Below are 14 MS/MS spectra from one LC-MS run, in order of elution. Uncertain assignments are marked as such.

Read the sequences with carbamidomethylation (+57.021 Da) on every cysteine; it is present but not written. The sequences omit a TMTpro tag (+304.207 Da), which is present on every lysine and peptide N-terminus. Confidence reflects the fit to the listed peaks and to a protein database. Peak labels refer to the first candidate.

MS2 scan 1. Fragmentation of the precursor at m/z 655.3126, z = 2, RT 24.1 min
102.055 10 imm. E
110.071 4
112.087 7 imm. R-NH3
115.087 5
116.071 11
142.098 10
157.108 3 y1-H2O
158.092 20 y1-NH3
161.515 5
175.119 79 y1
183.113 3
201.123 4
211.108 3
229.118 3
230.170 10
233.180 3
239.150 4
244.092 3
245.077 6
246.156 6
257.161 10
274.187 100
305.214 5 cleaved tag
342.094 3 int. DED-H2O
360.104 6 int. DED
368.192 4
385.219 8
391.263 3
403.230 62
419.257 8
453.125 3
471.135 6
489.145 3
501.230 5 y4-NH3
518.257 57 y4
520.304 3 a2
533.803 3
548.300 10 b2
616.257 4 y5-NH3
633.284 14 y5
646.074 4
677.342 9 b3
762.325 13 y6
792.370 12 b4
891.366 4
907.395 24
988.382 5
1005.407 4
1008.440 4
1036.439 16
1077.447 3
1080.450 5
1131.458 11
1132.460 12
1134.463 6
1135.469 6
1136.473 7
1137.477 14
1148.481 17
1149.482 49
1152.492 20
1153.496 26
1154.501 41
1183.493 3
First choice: QDEDVEDR
How sure: tentative

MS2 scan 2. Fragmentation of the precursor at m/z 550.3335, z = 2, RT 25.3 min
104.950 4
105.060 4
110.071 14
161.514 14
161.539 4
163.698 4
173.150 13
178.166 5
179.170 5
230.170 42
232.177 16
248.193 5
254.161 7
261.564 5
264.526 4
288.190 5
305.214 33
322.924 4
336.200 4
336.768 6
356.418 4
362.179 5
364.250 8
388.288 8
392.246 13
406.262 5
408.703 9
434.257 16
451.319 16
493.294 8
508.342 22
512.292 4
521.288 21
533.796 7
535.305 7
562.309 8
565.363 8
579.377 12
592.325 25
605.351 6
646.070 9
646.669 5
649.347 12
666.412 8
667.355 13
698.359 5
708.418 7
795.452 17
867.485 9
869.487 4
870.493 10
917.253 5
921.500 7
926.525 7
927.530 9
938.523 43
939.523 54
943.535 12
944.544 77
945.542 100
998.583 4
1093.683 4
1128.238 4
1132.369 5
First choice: no peptide assigned

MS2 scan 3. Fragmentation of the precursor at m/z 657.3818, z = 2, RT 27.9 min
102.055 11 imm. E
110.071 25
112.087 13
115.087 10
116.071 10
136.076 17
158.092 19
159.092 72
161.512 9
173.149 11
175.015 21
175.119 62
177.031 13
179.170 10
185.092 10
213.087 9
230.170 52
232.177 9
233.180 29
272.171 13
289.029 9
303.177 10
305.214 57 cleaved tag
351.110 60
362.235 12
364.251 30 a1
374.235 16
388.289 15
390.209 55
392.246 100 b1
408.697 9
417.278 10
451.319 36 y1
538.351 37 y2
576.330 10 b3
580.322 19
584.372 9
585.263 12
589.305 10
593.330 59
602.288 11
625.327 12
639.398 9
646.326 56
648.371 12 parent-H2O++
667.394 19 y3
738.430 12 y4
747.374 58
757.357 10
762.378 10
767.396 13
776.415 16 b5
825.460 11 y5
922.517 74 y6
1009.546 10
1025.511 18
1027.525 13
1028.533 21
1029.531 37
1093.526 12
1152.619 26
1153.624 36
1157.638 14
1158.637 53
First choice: SPSAESK
How sure: confident

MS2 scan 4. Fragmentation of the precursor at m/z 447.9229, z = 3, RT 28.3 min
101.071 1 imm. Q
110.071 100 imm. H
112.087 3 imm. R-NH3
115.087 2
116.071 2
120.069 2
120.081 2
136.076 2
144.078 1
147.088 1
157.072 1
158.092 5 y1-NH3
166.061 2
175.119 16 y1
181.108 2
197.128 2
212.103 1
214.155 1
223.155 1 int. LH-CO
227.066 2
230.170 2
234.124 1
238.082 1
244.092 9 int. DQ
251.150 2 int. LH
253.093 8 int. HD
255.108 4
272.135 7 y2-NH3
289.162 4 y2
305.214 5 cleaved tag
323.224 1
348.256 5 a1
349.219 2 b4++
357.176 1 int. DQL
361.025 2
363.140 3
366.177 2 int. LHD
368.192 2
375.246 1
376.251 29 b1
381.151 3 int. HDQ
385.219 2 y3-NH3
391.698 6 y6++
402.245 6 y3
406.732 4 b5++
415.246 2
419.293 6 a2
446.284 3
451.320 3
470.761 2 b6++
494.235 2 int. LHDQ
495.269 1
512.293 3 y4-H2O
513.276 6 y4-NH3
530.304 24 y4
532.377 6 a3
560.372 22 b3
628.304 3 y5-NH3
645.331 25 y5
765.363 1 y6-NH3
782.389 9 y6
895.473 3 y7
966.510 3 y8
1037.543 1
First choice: AALHDQLNR
How sure: confident

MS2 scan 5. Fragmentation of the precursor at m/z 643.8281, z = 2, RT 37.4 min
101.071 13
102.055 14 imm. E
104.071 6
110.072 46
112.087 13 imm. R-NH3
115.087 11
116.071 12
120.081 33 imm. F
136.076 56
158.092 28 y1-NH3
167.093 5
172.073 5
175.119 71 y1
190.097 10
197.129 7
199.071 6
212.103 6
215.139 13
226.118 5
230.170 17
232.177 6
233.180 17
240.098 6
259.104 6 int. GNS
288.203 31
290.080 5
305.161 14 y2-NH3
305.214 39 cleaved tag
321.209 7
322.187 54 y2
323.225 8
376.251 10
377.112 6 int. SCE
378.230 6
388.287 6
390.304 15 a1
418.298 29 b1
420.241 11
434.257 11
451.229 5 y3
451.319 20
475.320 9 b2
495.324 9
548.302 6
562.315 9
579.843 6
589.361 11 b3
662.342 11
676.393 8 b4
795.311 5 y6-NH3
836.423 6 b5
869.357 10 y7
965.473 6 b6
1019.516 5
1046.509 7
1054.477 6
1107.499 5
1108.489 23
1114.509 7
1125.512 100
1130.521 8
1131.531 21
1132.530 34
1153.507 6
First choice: LGNSCEFR
How sure: confident

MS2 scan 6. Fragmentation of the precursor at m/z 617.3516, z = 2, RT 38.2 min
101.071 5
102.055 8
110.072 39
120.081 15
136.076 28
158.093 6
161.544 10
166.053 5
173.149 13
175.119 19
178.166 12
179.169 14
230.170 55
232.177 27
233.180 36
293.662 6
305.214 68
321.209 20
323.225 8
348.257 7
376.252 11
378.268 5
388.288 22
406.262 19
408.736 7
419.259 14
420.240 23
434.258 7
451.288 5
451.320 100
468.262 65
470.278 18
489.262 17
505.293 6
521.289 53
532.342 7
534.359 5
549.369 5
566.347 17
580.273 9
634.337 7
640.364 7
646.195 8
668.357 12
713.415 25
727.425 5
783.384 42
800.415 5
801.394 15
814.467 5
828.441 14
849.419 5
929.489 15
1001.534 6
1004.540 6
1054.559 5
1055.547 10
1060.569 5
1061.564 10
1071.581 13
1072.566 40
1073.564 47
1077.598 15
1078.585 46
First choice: no reliable match

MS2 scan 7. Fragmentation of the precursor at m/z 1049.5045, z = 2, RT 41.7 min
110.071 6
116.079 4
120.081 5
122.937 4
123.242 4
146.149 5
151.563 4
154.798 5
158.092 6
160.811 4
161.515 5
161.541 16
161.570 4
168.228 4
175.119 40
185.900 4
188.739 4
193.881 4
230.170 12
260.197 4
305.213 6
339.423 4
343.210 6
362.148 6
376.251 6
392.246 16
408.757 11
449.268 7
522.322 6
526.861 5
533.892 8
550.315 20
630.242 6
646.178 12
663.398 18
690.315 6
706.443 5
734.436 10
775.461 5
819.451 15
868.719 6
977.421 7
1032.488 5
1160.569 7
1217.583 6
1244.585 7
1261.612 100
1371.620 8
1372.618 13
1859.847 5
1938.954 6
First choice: no confident match

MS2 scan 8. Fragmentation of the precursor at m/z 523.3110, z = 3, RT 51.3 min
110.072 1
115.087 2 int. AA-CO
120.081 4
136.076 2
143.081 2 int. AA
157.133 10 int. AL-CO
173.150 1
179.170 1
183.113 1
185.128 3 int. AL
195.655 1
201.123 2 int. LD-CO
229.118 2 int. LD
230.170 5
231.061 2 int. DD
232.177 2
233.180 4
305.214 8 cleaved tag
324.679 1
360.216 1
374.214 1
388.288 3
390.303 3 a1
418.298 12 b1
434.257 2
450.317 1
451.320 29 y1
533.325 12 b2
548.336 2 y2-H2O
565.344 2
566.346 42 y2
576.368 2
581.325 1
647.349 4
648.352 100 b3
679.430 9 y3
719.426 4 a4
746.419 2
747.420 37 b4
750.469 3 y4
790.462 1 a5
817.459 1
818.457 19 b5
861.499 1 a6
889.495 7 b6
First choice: IDDVAALDK
How sure: confident

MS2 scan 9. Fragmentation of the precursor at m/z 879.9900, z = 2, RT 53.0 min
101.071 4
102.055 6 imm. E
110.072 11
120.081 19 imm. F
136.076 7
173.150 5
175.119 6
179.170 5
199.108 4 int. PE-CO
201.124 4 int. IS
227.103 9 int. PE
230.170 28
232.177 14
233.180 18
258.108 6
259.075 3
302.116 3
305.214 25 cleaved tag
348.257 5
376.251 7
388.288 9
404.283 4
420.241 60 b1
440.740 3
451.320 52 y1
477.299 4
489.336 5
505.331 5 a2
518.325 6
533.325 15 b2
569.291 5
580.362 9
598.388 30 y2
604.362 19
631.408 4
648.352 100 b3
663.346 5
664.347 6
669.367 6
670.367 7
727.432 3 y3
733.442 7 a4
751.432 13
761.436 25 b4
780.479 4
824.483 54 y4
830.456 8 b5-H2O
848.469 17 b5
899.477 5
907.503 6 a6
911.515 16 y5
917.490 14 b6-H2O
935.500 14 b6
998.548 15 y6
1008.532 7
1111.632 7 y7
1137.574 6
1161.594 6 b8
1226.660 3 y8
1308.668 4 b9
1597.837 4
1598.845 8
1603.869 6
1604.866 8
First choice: DIDISSPEFK
How sure: confident

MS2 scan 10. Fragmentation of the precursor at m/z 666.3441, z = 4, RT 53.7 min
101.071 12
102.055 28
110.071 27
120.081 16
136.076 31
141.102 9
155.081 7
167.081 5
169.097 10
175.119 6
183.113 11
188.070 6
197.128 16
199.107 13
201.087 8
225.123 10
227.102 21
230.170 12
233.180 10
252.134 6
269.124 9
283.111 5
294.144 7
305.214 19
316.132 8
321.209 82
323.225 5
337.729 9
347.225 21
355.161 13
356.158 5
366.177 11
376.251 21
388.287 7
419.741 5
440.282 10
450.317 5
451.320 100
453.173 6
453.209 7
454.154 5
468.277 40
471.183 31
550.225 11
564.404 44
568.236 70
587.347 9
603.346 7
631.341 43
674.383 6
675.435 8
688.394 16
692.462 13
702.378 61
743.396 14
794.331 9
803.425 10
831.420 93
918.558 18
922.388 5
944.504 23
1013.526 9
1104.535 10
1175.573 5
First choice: no reliable match

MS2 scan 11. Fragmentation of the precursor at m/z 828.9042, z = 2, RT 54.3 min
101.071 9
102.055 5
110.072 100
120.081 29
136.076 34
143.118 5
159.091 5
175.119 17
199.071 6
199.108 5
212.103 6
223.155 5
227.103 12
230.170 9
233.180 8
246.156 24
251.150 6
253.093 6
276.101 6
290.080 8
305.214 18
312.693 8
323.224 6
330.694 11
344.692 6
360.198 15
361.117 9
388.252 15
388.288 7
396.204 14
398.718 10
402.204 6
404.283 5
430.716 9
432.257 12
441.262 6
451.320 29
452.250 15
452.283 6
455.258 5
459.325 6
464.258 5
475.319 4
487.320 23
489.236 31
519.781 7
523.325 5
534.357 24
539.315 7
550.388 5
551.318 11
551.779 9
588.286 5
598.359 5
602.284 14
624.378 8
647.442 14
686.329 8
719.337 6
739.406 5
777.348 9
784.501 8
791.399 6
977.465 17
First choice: no confident match

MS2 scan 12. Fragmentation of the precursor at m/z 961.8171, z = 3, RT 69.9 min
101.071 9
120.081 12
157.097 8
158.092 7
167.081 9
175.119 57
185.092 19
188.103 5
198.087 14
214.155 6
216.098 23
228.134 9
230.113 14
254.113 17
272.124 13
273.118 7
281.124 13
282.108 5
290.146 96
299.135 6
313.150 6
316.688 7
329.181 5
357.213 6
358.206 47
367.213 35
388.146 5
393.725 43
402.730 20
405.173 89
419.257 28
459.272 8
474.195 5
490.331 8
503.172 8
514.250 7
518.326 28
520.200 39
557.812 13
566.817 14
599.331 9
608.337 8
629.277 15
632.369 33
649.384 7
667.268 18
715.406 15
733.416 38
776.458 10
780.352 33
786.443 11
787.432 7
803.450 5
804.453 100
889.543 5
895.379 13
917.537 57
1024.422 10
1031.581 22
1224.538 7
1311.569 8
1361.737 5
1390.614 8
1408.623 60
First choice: unassigned

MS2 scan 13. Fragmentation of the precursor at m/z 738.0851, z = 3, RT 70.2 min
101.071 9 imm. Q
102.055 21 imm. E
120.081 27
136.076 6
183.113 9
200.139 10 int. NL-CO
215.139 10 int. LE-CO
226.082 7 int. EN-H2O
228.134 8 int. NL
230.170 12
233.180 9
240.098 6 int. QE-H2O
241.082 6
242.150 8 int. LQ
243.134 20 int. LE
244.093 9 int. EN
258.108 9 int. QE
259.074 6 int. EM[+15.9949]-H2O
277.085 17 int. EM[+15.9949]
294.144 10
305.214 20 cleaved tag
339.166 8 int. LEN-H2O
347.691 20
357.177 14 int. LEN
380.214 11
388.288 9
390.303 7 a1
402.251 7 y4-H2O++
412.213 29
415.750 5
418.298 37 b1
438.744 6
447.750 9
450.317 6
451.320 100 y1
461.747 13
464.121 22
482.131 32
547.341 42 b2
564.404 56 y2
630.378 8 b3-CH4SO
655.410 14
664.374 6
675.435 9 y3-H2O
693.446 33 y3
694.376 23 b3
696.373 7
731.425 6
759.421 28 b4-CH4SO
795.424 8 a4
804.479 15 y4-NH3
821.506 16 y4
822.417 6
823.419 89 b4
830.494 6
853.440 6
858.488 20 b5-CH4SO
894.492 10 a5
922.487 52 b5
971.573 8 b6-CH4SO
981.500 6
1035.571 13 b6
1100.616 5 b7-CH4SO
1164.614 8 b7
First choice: LEM[+15.9949]EVLENLQELK
How sure: confident

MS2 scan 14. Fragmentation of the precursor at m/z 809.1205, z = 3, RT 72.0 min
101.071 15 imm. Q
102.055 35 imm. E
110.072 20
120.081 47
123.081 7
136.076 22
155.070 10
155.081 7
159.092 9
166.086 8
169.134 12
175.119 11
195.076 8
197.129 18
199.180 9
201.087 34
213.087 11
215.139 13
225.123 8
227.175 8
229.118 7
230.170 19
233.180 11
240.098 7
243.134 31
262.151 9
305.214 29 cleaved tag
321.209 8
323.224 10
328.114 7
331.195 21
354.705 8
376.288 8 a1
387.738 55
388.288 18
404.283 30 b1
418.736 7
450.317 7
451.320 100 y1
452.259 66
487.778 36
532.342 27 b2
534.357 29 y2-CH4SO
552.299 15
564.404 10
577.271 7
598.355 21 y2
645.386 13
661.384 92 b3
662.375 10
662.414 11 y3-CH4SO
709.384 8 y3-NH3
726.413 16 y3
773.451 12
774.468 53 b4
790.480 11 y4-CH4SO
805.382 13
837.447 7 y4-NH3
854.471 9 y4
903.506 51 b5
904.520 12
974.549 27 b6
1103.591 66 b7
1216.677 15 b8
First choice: VQELEAELLELQQM[+15.9949]K
How sure: confident

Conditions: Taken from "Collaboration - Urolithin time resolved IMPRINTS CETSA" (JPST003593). The biological source of the sample is Homo sapiens. Time-resolved IMPRINTS-CETSA was used to profile changes in protein thermal stability and abundance in HEK293 cells treated with urolithin. Cells from three biological replicates treated with DMSO or urolithin for 30 min, 2 h, 6 h and 12 h were heated and multiplexed with TMT16 labels, and each multiplex was fractionated before LC-MS. Sample details: strain: HEK293; material: cells; fraction: 8. Proteins were cut into peptides with trypsin. Fragmentation by HCD; spectra measured on Q Exactive.